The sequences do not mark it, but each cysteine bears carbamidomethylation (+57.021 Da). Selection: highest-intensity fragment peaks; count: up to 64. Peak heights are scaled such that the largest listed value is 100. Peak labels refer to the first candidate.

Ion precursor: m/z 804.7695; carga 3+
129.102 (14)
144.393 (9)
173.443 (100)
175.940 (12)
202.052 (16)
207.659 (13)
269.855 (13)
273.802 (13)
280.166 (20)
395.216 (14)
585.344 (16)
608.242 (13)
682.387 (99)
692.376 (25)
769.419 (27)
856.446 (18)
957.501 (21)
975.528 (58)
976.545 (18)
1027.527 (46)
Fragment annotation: 585.344 [y5]; 682.387 [y6 +P]; 769.419 [y7 +S]; 856.446 [y8 +S]; 1027.527 [y10 +GN]; 692.376 [b7]; 395.216 [b8²⁺ +P]; 975.528 [b10 +VS]; 129.102 [y1-H2O]; 957.501 [b10-H2O]
Best match: KPPPTGNPVSPLSLGNSSPPNQVK
How sure: 0.90
Could also be: none
Modifications: none | Calculated monoisotopic mass: 2411.2809 Da | Mass error: +2.4 ppm | Intensity explained: 60% | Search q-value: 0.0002 | Protein's organism: Mus musculus | Order not shown by the fragments: K1-N7, V9-S10, P11-L14, G15-N16, P20-K24

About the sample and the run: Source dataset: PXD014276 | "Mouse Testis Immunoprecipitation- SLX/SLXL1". This sample is of Mus musculus origin. Experimental condition: material: testis lysate; treatment: SLX/SLXL1 antibody immunoprecipitation. Protein cleavage by trypsin. Fragmentation by HCD.